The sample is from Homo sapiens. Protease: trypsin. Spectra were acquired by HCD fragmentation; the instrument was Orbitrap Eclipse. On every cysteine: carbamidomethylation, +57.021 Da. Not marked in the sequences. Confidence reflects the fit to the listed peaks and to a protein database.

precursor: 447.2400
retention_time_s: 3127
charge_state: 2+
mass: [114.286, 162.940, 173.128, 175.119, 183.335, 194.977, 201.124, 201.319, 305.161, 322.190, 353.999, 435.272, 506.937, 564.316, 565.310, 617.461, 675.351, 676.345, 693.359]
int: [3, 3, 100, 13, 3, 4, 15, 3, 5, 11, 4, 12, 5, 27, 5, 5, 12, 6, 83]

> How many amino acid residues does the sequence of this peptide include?
Peptide length = 7 residues.

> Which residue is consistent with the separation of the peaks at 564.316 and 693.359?
The distance between the peaks is 129.043, which fits the residue mass of glutamate (E), 129.043.

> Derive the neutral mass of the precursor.
892.465 Da, from (m/z − 1.00728) × 2.

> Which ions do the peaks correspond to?
y1 +R 175.119
y3 +FL 435.272
y4 +E 564.316
y5 +E 693.359
b2 +TV 201.124
y5-H2O 675.351
a2 173.128

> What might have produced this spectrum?
TVEEFLR
Match probability: 90%
Next best: VTEIFER (5%)
Different peptides fit this precursor.

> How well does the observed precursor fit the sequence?
The theoretical m/z is 447.2400, which gives an error of 0.0 ppm.